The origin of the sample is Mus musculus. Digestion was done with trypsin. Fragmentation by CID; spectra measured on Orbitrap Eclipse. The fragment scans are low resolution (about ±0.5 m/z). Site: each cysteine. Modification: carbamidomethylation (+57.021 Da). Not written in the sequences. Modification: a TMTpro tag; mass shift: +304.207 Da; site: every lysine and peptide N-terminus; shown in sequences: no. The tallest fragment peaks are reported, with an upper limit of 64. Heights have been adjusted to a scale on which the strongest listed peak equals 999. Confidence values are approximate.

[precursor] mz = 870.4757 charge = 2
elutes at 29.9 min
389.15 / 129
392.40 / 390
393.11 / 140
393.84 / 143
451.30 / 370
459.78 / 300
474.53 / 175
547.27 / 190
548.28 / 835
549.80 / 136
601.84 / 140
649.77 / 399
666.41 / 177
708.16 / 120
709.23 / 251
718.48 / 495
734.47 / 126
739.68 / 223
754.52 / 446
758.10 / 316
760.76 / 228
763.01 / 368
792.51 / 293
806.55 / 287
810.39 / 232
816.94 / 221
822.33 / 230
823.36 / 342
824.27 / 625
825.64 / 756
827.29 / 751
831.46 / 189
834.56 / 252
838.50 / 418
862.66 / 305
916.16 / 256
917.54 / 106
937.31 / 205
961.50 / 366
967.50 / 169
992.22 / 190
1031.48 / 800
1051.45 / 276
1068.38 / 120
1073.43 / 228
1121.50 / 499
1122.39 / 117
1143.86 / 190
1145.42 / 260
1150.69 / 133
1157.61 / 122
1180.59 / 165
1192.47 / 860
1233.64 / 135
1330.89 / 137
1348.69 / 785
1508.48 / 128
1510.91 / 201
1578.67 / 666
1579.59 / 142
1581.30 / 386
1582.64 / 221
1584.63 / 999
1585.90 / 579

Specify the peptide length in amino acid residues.
It has 11 residues.

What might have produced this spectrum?
SPAENIDNSGK
Confidence: 99%

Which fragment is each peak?
y1 +K 451.30, y5 824.27, y7 +NI 1051.45, y8 +E 1180.59, y10 +PA 1348.69, b1 +S 392.40, b7 1031.48, b8 +N 1145.42, y9-H2O 1233.64

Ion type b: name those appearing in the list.
b1, b7 and b8.

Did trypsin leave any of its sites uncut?
The peptide contains none.